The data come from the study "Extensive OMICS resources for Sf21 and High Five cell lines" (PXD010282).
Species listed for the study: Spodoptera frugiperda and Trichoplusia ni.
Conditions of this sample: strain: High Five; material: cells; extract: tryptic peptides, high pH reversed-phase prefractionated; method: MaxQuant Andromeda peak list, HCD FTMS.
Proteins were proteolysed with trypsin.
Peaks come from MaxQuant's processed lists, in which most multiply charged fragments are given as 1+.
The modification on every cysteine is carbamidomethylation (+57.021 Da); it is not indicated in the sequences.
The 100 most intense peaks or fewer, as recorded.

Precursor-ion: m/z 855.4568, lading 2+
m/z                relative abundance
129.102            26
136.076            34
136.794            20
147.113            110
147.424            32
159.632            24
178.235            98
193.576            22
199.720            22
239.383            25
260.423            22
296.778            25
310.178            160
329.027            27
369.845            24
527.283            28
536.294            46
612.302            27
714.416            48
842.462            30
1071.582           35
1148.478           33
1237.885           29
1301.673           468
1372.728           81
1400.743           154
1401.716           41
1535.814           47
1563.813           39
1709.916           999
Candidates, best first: {"TRLTLEQQTTEVYK": 0.90}
Modified residues: none
Chemical formula: C74H124N20O26
Monoisotopic mass: 1708.8996 Da
Mass error: -0.3 ppm
Share of listed intensity explained: 79%
Backbone bonds with an ion: 5 of 13
Residues the ladder does not order: T1-E6, Q7-T9, T10-E11
Assigned peaks:
1709.916 parent
1301.673 b_11
310.178 y_2
1400.743 b_12
147.113 y_1
714.416 b_6
1535.814 a_13
536.294 b_9(2+)
1563.813 b_13
1071.582 b_9
136.076 immonium Y
527.283 b_9-H2O(2+)
129.102 y_1-H2O